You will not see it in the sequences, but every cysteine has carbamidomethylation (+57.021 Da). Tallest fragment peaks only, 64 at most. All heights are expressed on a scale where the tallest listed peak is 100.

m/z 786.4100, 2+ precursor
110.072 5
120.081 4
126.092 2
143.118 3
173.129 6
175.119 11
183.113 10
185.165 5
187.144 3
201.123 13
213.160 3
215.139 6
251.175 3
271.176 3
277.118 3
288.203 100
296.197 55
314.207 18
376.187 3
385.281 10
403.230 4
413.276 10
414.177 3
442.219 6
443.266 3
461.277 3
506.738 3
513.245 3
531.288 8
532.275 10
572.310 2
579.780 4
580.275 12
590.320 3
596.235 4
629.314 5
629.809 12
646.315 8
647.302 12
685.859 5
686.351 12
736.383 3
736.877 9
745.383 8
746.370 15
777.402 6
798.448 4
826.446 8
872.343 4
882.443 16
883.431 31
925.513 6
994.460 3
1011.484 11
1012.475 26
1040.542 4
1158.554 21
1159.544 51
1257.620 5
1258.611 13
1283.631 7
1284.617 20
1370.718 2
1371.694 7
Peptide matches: {"VTLVFEHVDQ(+0.98)DLR": 0.99}
Formula: C70H110N18O23; Error: +4.0 ppm; Protein match: Cyclin-dependent kinase 4 (CDK4, P11802); Measured neutral mass: 1570.805 Da
What each peak is:
110.072 H immonium
120.081 F immonium
173.129 a2
175.119 y1
183.113 b2-H2O
185.165 int. LV-CO
187.144 int. TL-CO
201.123 b2
213.160 int. LV
215.139 int. TL
271.176 y2-NH3
277.118 int. FE
288.203 y2
296.197 b3-H2O
314.207 b3
376.187 int. VFE
385.281 a4
403.230 y3
413.276 b4
414.177 int. FEH
442.219 y7++
461.277 int. TLVF
506.738 y8++
513.245 int. VFEH
532.275 y4
580.275 y9++
629.809 y10++
647.302 y5
686.351 y11++
736.877 y12++
746.370 y6
777.402 prec-H2O++
826.446 b7
883.431 y7
925.513 b8
994.460 y8-H2O
1012.475 y8
1040.542 b9
1159.544 y9
1258.611 y10
1284.617 b11
1371.694 y11

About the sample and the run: Species of origin: Homo sapiens. The digestion used trypsin. Acquired with HCD fragmentation.